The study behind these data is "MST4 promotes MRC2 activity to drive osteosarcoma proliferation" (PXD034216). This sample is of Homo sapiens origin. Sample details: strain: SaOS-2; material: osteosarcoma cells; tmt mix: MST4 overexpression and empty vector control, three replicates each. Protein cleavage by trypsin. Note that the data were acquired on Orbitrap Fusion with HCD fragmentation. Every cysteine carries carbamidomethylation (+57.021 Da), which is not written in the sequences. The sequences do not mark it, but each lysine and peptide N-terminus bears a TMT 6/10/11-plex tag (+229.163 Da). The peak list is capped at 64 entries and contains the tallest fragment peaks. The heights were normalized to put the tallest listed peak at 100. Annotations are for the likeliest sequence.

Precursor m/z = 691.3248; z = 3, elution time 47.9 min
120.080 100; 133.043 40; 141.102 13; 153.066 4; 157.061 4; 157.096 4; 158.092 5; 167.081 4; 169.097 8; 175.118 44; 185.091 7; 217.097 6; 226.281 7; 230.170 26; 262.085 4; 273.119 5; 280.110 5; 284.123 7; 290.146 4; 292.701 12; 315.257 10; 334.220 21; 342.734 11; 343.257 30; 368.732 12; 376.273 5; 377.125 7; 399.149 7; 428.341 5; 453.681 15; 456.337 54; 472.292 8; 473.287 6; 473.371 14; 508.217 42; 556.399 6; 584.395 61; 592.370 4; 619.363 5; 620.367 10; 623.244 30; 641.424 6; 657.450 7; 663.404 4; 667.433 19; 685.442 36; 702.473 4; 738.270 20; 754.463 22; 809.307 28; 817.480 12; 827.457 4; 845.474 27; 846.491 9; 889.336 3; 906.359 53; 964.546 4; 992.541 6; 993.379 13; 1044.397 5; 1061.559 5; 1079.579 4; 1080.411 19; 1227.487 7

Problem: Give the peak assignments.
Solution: y1 +R (175.118), y2 +D (290.146), y4 +SM (508.217), y5 +D (623.244), y6 +D (738.270), y7 +A (809.307), y8 +P (906.359), y8++ (453.681), y11 +FSS (1227.487), b1 +L (343.257), b2 +L (456.337), b3 +Q (584.395), b4 +T (685.442), b5 +C (845.474), b6 +F (992.541), b7 +S (1079.579), y1-NH3 (158.092), y2-NH3 (273.119), y8-NH3 (889.336), b4-H2O (667.433), b5-H2O (827.457), b7-H2O (1061.559), a1 (315.257), a2 (428.341), a3 (556.399), a4 (657.450), a5 (817.480), a6 (964.546), PA-CO internal (141.102), SP-CO internal (157.096), SP-H2O internal (167.081), PA internal (169.097), SP internal (185.091), TC internal (262.085), PAD internal (284.123), PADD internal (399.149), imm. F (120.080), imm. C(cam) (133.043), intact tag (230.170)

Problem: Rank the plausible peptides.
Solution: LLQTCFSSPADDSMDR
Posterior probability: 99%
Other possibilities: n/a

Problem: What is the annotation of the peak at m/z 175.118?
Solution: Peak m/z 175.118 -> y1: the last residue (R), charge 1+.

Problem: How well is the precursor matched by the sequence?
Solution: Expected m/z 691.3257; deviation -1.3 ppm.

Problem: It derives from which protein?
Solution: Hsp70-binding protein 1 (HSPBP1, Q9NZL4), residues 344 to 359.

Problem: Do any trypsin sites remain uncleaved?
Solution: No.